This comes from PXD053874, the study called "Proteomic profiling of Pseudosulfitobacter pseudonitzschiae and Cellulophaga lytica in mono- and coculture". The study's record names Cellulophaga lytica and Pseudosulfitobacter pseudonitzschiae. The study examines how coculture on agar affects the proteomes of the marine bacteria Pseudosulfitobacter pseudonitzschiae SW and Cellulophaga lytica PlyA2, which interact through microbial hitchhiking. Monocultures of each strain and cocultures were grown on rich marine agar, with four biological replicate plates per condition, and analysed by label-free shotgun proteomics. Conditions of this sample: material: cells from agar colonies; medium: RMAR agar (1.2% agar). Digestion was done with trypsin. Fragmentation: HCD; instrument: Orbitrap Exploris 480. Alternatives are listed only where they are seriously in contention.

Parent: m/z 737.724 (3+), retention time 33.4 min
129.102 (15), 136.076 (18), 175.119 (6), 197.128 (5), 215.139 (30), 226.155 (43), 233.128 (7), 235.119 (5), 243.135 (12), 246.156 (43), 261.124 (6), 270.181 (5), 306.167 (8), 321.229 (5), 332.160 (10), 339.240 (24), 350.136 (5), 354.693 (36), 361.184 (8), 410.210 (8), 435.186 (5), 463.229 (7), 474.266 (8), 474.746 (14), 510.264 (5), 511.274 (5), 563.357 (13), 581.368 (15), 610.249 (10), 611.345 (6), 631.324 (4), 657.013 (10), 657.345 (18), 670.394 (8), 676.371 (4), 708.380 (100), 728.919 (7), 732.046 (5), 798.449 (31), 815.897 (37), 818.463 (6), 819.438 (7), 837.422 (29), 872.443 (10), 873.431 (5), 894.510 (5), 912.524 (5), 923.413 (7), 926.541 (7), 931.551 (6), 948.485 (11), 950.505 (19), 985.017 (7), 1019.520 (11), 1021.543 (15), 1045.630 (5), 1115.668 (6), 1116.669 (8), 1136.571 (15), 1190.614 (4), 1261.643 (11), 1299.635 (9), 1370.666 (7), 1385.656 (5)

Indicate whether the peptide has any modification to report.
None to report.

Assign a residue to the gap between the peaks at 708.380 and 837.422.
The separation is 129.042, consistent with glutamate (E) at residue mass 129.043.

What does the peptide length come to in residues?
The peptide has 19 residues.

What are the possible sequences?
1. ELPKLPYAYDALEPHIDAR | 99%

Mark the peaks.
immonium Y = 136.08, y1 = 175.12, a2 = 215.14, internal-PK = 226.16, internal-PY-CO = 233.13, internal-PH = 235.12, b2 = 243.14, y2 = 246.16, internal-PY = 261.12, y5^2+ = 306.17, internal-PYA = 332.16, internal-LPK = 339.24, internal-AYD = 350.14, y6^2+ = 354.69, y3 = 361.18, y7-H2O^2+ = 410.21, internal-PHID = 463.23, y4 = 474.27, y9^2+ = 511.27, b5-H2O = 563.36, b5 = 581.37, internal-PYAYD = 610.25, b11^2+ = 631.32, y17^3+ = 657.01, y17^3+ 13C = 657.35, internal-PKLPYA = 670.39, y6 = 708.38, precursor-NH3^3+ = 732.05, y14^2+ = 815.90, y7 = 837.42, y15^2+ = 872.44, b8-H2O = 894.51, b8 = 912.52, y8 = 950.51, y17^2+ = 985.02, y9 = 1021.54, y10 = 1136.57, b10 = 1190.61, b11 = 1261.64, y11 = 1299.64, y12 = 1370.67